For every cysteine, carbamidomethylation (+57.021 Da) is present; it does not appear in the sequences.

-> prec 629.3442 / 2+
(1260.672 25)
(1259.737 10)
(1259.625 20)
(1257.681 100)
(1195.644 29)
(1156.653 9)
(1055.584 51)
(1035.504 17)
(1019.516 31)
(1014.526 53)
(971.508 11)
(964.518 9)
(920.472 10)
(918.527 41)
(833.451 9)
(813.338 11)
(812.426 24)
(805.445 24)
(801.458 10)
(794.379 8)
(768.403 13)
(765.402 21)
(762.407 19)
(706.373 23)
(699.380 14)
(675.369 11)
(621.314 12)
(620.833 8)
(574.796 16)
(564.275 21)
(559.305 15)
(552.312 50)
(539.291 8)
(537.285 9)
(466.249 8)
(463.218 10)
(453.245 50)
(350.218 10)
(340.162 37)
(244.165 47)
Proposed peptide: TTHLVFSIDPK (99%)
PTMs: none; Molecular formula: C58H92N14O17; Cleavages seen: 6 of 10; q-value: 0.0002; From protein: DIS3-like exonuclease 1 (Dis3l, Q8C0S1); Residues the ladder does not order: S7-D9, P10-K11
Annotation:
- y(2), 244.17
- y(5), 559.31
- y(6), 706.37
- y(7), 805.45
- y(8), 918.53
- y(9), 1055.58
- b(3), 340.16
- b(4), 453.25
- b(5), 552.31
- b(6), 699.38
- b(9), 1014.53
- b(7)-H2O, 768.40
- precursor-NH3 2+, 620.83
- precursor, 1257.68
- int. HLV, 350.22
- int. FSID, 463.22

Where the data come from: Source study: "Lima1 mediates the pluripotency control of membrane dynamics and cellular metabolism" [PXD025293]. Sample source (organism): Mus musculus. Conditions of this sample: treatment: proximity-dependent biotinylation of Lima1 interactors; extract: anti-biotin antibody enrichment of biotinylated peptides. The digesting enzyme was trypsin. Data were collected on timsTOF Pro. Fragment peaks have been charge-reduced to 1+ wherever their charge could be determined.